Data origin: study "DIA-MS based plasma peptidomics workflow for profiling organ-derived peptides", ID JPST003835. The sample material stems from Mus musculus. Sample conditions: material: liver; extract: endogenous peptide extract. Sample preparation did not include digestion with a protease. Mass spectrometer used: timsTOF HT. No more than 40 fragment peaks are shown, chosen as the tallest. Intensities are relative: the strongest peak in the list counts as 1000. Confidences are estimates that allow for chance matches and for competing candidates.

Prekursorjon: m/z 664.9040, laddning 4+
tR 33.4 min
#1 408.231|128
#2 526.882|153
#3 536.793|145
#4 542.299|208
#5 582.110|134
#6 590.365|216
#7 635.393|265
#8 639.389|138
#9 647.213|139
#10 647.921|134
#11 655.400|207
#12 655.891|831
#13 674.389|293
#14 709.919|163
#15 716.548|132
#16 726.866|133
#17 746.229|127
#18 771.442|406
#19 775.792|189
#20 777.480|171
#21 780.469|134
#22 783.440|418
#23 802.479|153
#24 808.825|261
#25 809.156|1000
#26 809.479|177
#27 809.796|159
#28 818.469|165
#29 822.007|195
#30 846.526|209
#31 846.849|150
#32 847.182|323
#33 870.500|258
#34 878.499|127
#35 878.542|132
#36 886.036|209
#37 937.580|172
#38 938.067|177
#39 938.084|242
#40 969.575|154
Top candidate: SRQGLLQPEKPIVLKVVPRDAVIT
Est. probability: 45%
Alternative assignments: SRQGILQPEKPIVLKVVPRDAVIT, 45%
Mass alone cannot separate the I and L versions.
Fragment annotation, assuming the first:
#1 408.231|128 "?"
#2 526.882|153 "?"
#3 536.793|145 "?"
#4 542.299|208 "b5"
#5 582.110|134 "?"
#6 590.365|216 "?"
#7 635.393|265 "?"
#8 639.389|138 "?"
#9 647.213|139 "?"
#10 647.921|134 "?"
#11 655.400|207 "b6"
#12 655.891|831 "?"
#13 674.389|293 "y6"
#14 709.919|163 "?"
#15 716.548|132 "?"
#16 726.866|133 "?"
#17 746.229|127 "?"
#18 771.442|406 "y7"
#19 775.792|189 "b21^3+"
#20 777.480|171 "?"
#21 780.469|134 "b14^2+"
#22 783.440|418 "b7"
#23 802.479|153 "?"
#24 808.825|261 "b22^3+"
#25 809.156|1000 "?"
#26 809.479|177 "?"
#27 809.796|159 "?"
#28 818.469|165 "?"
#29 822.007|195 "?"
#30 846.526|209 "b23^3+"
#31 846.849|150 "?"
#32 847.182|323 "?"
#33 870.500|258 "y8"
#34 878.499|127 "?"
#35 878.542|132 "?"
#36 886.036|209 "?"
#37 937.580|172 "y17^2+"
#38 938.067|177 "?"
#39 938.084|242 "y17^2+ iso1"
#40 969.575|154 "y9"